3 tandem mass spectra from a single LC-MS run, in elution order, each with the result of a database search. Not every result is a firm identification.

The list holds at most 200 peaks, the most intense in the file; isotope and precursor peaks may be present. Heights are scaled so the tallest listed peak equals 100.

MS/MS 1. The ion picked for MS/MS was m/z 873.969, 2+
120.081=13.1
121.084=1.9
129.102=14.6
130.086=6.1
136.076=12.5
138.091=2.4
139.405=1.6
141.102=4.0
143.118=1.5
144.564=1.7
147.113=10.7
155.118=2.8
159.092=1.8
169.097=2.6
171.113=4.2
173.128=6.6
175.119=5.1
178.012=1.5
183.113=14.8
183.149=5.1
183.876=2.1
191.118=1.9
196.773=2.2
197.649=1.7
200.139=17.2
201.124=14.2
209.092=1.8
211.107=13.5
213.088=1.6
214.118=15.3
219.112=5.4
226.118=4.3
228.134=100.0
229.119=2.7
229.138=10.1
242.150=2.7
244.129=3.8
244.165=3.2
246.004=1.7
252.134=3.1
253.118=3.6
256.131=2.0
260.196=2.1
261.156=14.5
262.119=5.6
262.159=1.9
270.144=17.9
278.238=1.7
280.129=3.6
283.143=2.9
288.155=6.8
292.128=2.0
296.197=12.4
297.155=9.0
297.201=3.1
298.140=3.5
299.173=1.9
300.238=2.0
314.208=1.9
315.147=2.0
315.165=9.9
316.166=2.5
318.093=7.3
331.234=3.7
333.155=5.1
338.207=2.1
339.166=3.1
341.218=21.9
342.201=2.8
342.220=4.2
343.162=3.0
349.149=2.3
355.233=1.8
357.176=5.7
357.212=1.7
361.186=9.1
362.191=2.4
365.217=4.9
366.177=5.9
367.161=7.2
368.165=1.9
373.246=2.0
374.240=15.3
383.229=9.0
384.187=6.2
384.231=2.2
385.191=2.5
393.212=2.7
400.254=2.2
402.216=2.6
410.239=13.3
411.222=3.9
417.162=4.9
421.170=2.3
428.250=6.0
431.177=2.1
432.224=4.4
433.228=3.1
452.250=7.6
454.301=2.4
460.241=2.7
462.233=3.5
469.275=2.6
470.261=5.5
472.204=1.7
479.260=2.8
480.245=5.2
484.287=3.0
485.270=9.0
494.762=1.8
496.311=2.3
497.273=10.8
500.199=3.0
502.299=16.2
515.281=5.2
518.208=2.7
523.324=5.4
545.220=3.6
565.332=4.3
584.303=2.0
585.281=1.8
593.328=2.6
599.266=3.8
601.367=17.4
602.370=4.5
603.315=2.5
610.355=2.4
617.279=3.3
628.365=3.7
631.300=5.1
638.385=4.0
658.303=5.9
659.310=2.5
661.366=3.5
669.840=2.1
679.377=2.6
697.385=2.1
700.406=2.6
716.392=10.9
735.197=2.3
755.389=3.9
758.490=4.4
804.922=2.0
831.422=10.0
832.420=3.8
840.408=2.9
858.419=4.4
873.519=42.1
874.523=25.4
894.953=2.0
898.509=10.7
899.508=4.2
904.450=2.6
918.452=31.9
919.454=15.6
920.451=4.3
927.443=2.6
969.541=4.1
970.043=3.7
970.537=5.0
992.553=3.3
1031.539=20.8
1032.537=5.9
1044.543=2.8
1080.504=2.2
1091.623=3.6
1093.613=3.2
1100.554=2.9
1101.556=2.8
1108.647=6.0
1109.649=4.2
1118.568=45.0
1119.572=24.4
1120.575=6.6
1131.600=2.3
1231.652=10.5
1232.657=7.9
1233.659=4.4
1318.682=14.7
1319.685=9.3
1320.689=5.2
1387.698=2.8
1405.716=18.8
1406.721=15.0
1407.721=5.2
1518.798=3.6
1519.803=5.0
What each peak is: 147.113 y1; 261.156 y2; 374.240 y3; 502.299 y4; 601.367 y5; 716.392 y6; 831.422 y7; 918.452 y8; 1031.539 y9; 1118.568 y10; 1231.652 y11; 1318.682 y12; 1405.716 y13; 1518.798 y14; 228.134 b2; 341.218 b3; 428.250 b4; 515.281 b5; 628.365 b6; 129.102 y1-H2O; 130.086 y1-NH3; 244.129 y2-NH3; 357.212 y3-NH3; 484.287 y4-H2O; 485.270 y4-NH3; 1100.554 y10-H2O; 1387.698 y13-H2O; 211.107 b2-NH3; 410.239 b4-H2O; 411.222 b4-NH3; 497.273 b5-H2O; 610.355 b6-H2O; 697.385 b7-H2O; 200.139 a2; 400.254 a4; 173.128 internal LS-CO; 183.113 internal LS-H2O; 201.124 internal LS; 242.150 internal QL; 270.144 internal LSS-H2O; 288.155 internal LSS; 296.197 internal LSL-H2O; 297.155 internal NLS-H2O; 314.208 internal LSL; 315.165 internal NLS; 318.093 internal SDD; 343.162 internal DVQ; 417.162 internal SDDV; 431.177 internal LSDD; 229.138 b2 13C; 262.159 y2 13C; 297.201 internal LSL-H2O 13C; 316.166 internal NLS 13C; 342.220 b3 13C; 602.370 y5 13C; 832.420 y7 13C; 919.454 y8 13C; 920.451 y8 13C2; 1032.537 y9 13C; 1101.556 y10-H2O 13C; 1119.572 y10 13C; 1120.575 y10 13C2; 1232.657 y11 13C; 1233.659 y11 13C2; 1319.685 y12 13C; 1320.689 y12 13C2; 1406.721 y13 13C; 1407.721 y13 13C2; 1519.803 y14 13C
Peptide candidates:
- INLSSLSLSDDVQLNK selected as M+1, probability 0.99
Bond coverage: 14 of 15
Observed mass: 1745.923 Da (M+1 peak)

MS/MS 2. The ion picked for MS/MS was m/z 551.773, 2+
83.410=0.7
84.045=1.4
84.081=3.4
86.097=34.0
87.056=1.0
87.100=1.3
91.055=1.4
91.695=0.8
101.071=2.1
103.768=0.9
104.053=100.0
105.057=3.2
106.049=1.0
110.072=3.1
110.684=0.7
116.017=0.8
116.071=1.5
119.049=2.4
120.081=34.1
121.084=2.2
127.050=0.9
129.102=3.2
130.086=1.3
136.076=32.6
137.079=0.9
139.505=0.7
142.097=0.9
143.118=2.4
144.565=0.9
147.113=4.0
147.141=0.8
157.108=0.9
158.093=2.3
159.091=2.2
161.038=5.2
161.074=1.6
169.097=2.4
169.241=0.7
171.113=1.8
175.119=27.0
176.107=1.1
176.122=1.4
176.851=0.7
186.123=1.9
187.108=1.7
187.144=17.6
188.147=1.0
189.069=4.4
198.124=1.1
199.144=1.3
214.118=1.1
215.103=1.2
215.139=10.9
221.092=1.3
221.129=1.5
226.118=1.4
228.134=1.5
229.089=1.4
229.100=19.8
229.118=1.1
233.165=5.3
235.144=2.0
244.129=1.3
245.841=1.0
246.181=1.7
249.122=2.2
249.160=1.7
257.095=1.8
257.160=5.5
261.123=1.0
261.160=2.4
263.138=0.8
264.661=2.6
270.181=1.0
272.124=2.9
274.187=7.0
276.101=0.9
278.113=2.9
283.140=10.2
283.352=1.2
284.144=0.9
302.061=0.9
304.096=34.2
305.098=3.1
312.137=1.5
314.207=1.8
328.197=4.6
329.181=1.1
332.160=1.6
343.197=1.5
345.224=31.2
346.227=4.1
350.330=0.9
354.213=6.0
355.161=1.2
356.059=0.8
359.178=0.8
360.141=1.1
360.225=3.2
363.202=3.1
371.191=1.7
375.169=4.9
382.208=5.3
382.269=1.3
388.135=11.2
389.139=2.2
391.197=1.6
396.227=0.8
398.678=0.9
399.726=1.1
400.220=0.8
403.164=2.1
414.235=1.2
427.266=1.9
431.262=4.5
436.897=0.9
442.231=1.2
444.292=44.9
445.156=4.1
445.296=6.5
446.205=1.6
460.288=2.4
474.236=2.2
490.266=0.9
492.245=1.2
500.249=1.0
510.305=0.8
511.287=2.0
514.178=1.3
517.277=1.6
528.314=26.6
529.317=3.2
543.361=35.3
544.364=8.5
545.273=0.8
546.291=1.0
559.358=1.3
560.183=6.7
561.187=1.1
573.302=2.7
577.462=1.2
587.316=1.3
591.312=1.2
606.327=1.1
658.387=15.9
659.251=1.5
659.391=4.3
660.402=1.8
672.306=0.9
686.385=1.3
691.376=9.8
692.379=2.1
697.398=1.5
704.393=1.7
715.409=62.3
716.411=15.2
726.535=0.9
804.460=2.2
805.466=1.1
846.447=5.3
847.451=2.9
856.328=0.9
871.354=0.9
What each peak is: 175.119 y1; 274.187 y2; 345.224 y3; 444.292 y4; 543.361 y5; 658.387 y6; 715.409 y7; 846.447 y8; 257.095 b2; 388.135 b3; 445.156 b4; 560.183 b5; 659.251 b6; 157.108 y1-H2O; 158.093 y1-NH3; 257.160 y2-NH3; 328.197 y3-NH3; 427.266 y4-NH3; 697.398 y7-H2O; 116.017 a1; 229.100 a2; 360.141 a3; 143.118 internal VA-CO; 161.074 internal MG-CO; 171.113 internal VA; 187.108 internal DV-CO; 189.069 internal MG; 199.144 internal VV; 215.103 internal DV; 270.181 internal VVA; 272.124 internal GDV; 304.096 internal MGD; 371.191 internal GDVV; 403.164 internal MGDV; 86.097 imm(L/I); 104.053 imm(M); 87.100 imm(L/I) 13C; 105.057 imm(M) 13C; 176.122 y1 13C; 305.098 internal MGD 13C; 346.227 y3 13C; 389.139 b3 13C; 445.296 y4 13C; 544.364 y5 13C; 561.187 b5 13C; 659.391 y6 13C; 716.411 y7 13C; 847.451 y8 13C
Peptide candidates:
- C(+39.99)IMGDVVAVR, probability 0.75
Observed mass: 1101.531 Da

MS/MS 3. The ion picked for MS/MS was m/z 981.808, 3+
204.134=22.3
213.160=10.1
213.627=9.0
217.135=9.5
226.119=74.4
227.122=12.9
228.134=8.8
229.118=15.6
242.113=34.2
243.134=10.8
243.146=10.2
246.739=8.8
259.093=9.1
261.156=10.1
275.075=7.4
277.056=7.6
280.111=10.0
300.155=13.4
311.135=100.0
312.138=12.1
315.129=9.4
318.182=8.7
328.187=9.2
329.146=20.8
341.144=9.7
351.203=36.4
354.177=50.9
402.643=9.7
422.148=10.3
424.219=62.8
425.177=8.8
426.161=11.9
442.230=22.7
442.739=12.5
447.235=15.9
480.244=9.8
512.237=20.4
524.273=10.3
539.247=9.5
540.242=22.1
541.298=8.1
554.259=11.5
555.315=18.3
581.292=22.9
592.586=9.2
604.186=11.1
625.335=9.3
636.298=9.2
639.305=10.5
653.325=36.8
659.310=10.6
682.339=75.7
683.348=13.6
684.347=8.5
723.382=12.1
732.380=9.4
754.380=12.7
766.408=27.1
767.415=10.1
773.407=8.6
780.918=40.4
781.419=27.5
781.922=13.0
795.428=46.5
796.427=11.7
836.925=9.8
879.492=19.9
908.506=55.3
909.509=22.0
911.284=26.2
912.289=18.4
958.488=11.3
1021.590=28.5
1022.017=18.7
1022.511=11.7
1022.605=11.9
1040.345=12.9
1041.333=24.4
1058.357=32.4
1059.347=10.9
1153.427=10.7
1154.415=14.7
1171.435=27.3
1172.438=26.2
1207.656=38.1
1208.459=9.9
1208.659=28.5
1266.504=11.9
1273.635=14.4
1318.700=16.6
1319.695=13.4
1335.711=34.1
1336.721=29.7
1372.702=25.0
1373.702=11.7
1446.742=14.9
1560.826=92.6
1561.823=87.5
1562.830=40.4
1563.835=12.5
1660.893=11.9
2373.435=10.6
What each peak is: 204.134 y2; 351.203 y3; 480.244 y4; 581.292 y5; 682.339 y6; 795.428 y7; 908.506 y8; 1021.590 y9; 1207.656 y11; 1335.711 y12; 1560.826 y14; 780.918 y14++; 422.148 b3; 911.284 b8; 1058.357 b9; 1171.435 b10; 1318.700 y12-NH3; 1446.742 y13-NH3; 723.382 y13-H2O++; 1040.345 b9-H2O; 1041.333 b9-NH3; 1153.427 b10-H2O; 1154.415 b10-NH3; 1266.504 b11-H2O; 280.111 a2; 213.160 internal IV; 226.119 internal PQ; 243.134 internal EI; 300.155 internal GEI; 315.129 internal QGE; 354.177 internal PQQ; 540.242 internal PQQGE; 653.325 internal PQQGEI; 227.122 internal PQ 13C; 683.348 y6 13C; 684.347 y6 13C2; 781.419 y14++ 13C; 781.922 y14++ 13C2; 796.427 y7 13C; 909.509 y8 13C; 912.289 b8 13C; 1172.438 b10 13C; 1208.659 y11 13C; 1319.695 y12-NH3 13C; 1336.721 y12 13C; 1561.823 y14 13C; 1562.830 y14 13C2; 1563.835 y14 13C3
Peptide candidates:
- C(+57.02)FNN(+0.98)SDGDFLIVPQQGEILITTEFGK, probability 0.85
- C(+57.02)FN(+0.98)NSDGDFLIVPQQGEILITTEFGK, probability 0.05
Positional isomers that this scan does not fully resolve.
Bond coverage: 15 of 25
Species: Dicentrarchus labrax
Observed mass: 2942.402 Da

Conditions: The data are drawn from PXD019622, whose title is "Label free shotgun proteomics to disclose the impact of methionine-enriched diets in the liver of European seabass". Biological source: Dicentrarchus labrax. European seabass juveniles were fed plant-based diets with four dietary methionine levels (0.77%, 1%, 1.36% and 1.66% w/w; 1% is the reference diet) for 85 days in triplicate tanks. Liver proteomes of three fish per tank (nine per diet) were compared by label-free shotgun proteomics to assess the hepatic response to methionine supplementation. Experimental condition: material: liver; time: 85 days of feeding. The peptides result from digestion with trypsin. Instrument = Q Exactive.